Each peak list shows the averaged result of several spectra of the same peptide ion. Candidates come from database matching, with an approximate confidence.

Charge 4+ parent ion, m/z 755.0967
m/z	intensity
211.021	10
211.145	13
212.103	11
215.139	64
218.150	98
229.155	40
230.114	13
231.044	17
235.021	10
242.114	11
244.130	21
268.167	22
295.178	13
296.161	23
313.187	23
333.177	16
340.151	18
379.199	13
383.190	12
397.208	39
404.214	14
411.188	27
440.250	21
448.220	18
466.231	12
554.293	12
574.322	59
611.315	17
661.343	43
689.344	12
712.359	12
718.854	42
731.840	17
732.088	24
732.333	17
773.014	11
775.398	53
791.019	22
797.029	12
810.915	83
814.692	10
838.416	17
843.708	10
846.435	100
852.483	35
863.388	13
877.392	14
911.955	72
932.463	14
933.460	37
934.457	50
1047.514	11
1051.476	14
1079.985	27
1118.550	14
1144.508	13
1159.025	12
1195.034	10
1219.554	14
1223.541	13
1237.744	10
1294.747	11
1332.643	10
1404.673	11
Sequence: QAITSAGTGC(gsh)MAALDAERYLDGLADAK - very high, 99%
PTMs: glutathionylation on C10
Calculated monoisotopic mass: 3016.3576 Da
Cleavages seen: 15 of 26
Source protein: Thioredoxin reductase (trxB, P0A9P4)
Location: 295-321
Ions assigned: 218.150 y(2)+, 333.177 y(3)+, 404.214 y(4)+, 574.322 y(6)+, 689.344 y(7)+, 661.343 y(12)++, 718.854 y(13)++, 775.398 y(14)++, 810.915 y(15)++, 846.435 y(16)++, 911.955 y(17)++, 1144.508 y(19)++, 1195.034 y(20)++, 797.029 y(20)+++, 1223.541 y(21)++, 313.187 b(3)+, 295.178 b(3)-H2O+, 296.161 b(3)-NH3+, 397.208 b(4)-NH3+, 554.293 b(6)-H2O+, 611.315 b(7)-H2O+, 712.359 b(8)-H2O+, 212.103 int(AGT-H2O), 215.139 int(IT), 230.114 int(AGT)

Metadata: Taxon: Escherichia coli. Fragmentation: HCD.